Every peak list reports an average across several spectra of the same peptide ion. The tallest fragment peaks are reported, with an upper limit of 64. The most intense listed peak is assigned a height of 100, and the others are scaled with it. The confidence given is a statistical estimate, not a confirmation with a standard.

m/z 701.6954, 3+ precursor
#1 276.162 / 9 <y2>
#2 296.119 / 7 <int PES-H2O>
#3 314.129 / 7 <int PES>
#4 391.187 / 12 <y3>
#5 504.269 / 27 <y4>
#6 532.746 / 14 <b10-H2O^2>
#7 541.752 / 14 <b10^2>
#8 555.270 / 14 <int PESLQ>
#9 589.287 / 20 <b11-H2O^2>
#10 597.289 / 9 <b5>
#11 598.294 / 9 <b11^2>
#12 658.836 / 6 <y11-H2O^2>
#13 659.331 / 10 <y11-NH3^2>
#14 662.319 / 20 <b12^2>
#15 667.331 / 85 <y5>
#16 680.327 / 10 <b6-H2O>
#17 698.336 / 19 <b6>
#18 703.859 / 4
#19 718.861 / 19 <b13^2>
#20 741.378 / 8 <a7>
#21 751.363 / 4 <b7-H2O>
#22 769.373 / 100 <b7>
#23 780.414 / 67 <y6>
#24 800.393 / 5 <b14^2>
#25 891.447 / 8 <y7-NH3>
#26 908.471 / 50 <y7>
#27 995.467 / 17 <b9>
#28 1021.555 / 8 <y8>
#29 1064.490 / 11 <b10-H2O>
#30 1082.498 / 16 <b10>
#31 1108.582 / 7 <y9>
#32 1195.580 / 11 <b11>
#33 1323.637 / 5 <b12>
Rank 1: DRPDLTAPESLQLYLDTR
Posterior probability: 99%
PTMs: none; Monoisotopic mass: 2102.0644 Da; Share of listed intensity explained: 99%; Protein match: Eukaryotic translation initiation factor 3 subunit A (TIF3A1, Q9XHR2); Protein positions: 217-234; Order not shown by the fragments: D1-L5, P8-E9, T17-R18

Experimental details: This one is from Zea mays. Fragmentation type: CID.